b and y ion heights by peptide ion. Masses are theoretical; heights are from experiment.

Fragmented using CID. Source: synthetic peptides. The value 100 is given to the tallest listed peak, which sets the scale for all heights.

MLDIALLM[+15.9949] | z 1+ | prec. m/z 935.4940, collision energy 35
1. 279.137 (2) y2
2. 360.159 (5) b3
3. 392.221 (10) y3
4. 463.258 (11) y4
5. 473.243 (8) b4
6. 544.280 (28) b5
7. 576.343 (5) y5
8. 657.364 (100) b6
9. 691.370 (3) y6
10. 770.448 (99) b7
11. 804.454 (3) y7

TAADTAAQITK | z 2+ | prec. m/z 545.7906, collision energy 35
1. 173.092 (26) b2
2. 244.129 (12) b3
3. 248.160 (16) y2
4. 316.192 (1) y6++
5. 359.156 (23) b4
6. 361.245 (15) y3
7. 366.716 (2) y7++
8. 424.230 (3) y8++
9. 460.204 (32) b5
10. 489.303 (32) y4
11. 495.267 (8) y10++
12. 531.241 (28) b6
13. 560.340 (44) y5
14. 602.278 (11) b7
15. 631.377 (35) y6
16. 730.337 (11) b8
17. 732.425 (41) y7
18. 843.421 (14) b9
19. 847.452 (35) y8
20. 918.489 (100) y9
21. 944.468 (13) b10
22. 989.526 (1) y10

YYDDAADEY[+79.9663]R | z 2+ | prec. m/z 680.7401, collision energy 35
1. 327.134 (21) b2
2. 402.650 (1) y6++
3. 418.149 (15) y2
4. 442.161 (19) b3
5. 460.163 (2) y7++
6. 517.677 (2) y8++
7. 547.191 (22) y3
8. 557.188 (18) b4
9. 599.208 (11) y9++
10. 628.225 (20) b5
11. 662.218 (100) y4
12. 699.262 (9) b6
13. 733.255 (61) y5
14. 804.292 (30) y6
15. 814.289 (10) b7
16. 919.319 (31) y7
17. 943.332 (5) b8
18. 1034.346 (95) y8
19. 1186.361 (3) b9
20. 1197.410 (4) y9

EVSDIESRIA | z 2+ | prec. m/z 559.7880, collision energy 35
1. 203.139 (15) y2
2. 229.118 (7) b2
3. 316.150 (5) b3
4. 344.703 (8) y6++
5. 359.240 (5) y3
6. 402.217 (5) y7++
7. 431.177 (3) b4
8. 445.733 (13) y8++
9. 446.272 (57) y4
10. 458.722 (52) b8++
11. 495.267 (4) y9++
12. 515.264 (100) b9++
13. 544.261 (15) b5
14. 575.315 (67) y5
15. 673.304 (13) b6
16. 688.399 (5) y6
17. 803.426 (11) y7
18. 890.458 (33) y8
19. 916.437 (44) b8

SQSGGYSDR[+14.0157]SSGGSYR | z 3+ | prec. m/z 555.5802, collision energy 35
1. 216.098 (10) b2
2. 303.130 (2) b3
3. 442.223 (2) y8++
4. 499.736 (1) y9++
5. 520.226 (2) b10++
6. 539.257 (1) y5
7. 624.784 (2) y11++
8. 653.295 (4) y12++
9. 681.805 (28) y13++
10. 725.321 (100) y14++

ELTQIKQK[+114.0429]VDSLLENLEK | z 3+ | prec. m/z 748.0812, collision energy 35
1. 243.134 (5) b2
2. 276.155 (4) y2
3. 344.182 (4) b3
4. 357.213 (8) b6++
5. 389.239 (5) y3
6. 421.243 (3) b7++
7. 429.750 (2) y7++
8. 472.240 (6) b4
9. 473.266 (2) y8++
10. 503.282 (27) y4
11. 530.780 (1) y9++
12. 542.311 (7) b8++
13. 580.314 (2) y10++
14. 585.324 (14) b5
15. 591.846 (19) b9++
16. 632.325 (44) y5
17. 649.359 (27) b10++
18. 692.875 (8) b11++
19. 701.383 (8) y11++
20. 713.419 (17) b6
21. 765.412 (5) y12++
22. 805.959 (10) b13++
23. 829.460 (98) y13++
24. 841.478 (10) b7
25. 858.493 (28) y7
26. 870.481 (5) b14++
27. 886.002 (61) y14++
28. 927.502 (6) b15++
29. 945.525 (55) y8
30. 950.031 (11) y15++
31. 984.044 (5) b16++
32. 1000.555 (37) y16++
33. 1048.565 (14) b17++
34. 1057.097 (2) y17++
35. 1060.552 (100) y9
36. 1083.616 (2) b8
37. 1159.620 (22) y10
38. 1182.684 (1) b9
39. 1401.758 (1) y11

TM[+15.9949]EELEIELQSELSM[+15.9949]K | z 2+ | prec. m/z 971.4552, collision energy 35
1. 294.148 (3) y2
2. 378.133 (8) b3
3. 381.180 (36) y3
4. 476.244 (2) y8++
5. 494.264 (25) y4
6. 507.176 (10) b4
7. 597.308 (1) y10++
8. 620.260 (14) b5
9. 623.307 (18) y5
10. 710.339 (87) y6
11. 718.371 (1) y12++
12. 749.302 (32) b6
13. 782.892 (1) y13++
14. 838.398 (49) y7
15. 847.414 (2) y14++
16. 862.386 (52) b7
17. 920.931 (6) y15++
18. 951.482 (60) y8
19. 991.429 (22) b8
20. 1080.524 (100) y9
21. 1104.513 (44) b9
22. 1193.608 (64) y10
23. 1232.572 (45) b10
24. 1319.604 (15) b11
25. 1322.651 (43) y11
26. 1435.735 (13) y12
27. 1448.646 (12) b12
28. 1561.730 (26) b13
29. 1564.777 (8) y13
30. 1648.762 (3) b14
31. 1693.820 (9) y14

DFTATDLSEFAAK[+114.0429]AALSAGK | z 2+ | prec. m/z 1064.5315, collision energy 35
1. 362.203 (36) y4
2. 364.150 (3) b3
3. 475.287 (17) y5
4. 501.291 (4) y10++
5. 536.235 (9) b5
6. 546.325 (28) y6
7. 617.362 (42) y7
8. 651.262 (11) b6
9. 682.862 (2) y13++
10. 739.404 (2) y14++
11. 764.346 (17) b7
12. 796.918 (7) y15++
13. 847.441 (16) y16++
14. 851.378 (15) b8
15. 859.500 (55) y8
16. 882.960 (22) y17++
17. 927.449 (4) b17++
18. 930.537 (70) y9
19. 933.484 (41) y18++
20. 962.968 (12) b18++
21. 980.421 (16) b9
22. 991.479 (7) b19++
23. 1001.574 (70) y10
24. 1007.018 (71) y19++
25. 1127.489 (16) b10
26. 1148.642 (68) y11
27. 1198.526 (12) b11
28. 1269.563 (15) b12
29. 1277.685 (43) y12
30. 1364.717 (100) y13
31. 1477.801 (30) y14
32. 1511.701 (12) b13
33. 1582.738 (11) b14
34. 1592.828 (28) y15
35. 1653.776 (11) b15
36. 1693.875 (13) y16
37. 1764.913 (2) y17
38. 1766.859 (17) b16
39. 1853.892 (5) b17
40. 1865.960 (4) y18
41. 1924.929 (6) b18